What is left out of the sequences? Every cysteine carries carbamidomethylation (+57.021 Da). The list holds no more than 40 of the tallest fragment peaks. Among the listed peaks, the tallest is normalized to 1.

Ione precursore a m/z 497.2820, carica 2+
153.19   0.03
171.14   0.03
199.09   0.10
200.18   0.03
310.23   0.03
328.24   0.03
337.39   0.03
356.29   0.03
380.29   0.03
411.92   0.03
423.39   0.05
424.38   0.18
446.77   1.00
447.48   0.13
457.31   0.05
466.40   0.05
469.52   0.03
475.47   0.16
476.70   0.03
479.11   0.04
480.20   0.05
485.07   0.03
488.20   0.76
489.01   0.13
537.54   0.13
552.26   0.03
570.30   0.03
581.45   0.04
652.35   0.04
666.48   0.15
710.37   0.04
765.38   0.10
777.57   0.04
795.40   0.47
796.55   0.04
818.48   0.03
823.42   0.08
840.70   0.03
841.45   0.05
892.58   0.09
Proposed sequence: TPEELSAIK[Label:13C(6)]
How sure: 0.99
Error: +0.9 ppm | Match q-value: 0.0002 | Protein: Annexin A5 (Anxa5, P48036) | Position in protein: 116-124 | Species: Mus musculus | Precursor neutral mass: 992.549 Da | Residues the ladder does not order: A7-I8
Annotation: [(446.77, "y8++"), (488.20, "p-H2O++"), (795.40, "y7+"), (424.38, "y4+"), (666.48, "y6+"), (537.54, "y5+"), (199.09, "b2+"), (892.58, "y8+"), (823.42, "b8-H2O+"), (841.45, "b8+"), (457.31, "b4+"), (777.57, "y7-H2O+"), (710.37, "b7-H2O+"), (796.55, "y7+ isotope"), (552.26, "b5-H2O+"), (171.14, "a2+"), (570.30, "b5+"), (328.24, "b3+"), (337.39, "y3+"), (153.19, "y1+"), (310.23, "b3-H2O+")]

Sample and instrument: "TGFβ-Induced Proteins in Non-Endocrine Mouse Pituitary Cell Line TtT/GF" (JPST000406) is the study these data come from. Organism of origin: Mus musculus. The sample: strain: TtT/GF; material: cultured cells; silac mix: vehicle (light) and TGFβ (heavy); fraction: fraction 4. Proteins were proteolysed with trypsin. Instrument | LTQ Orbitrap. Fragment masses are of low resolution, good to about 0.5 m/z.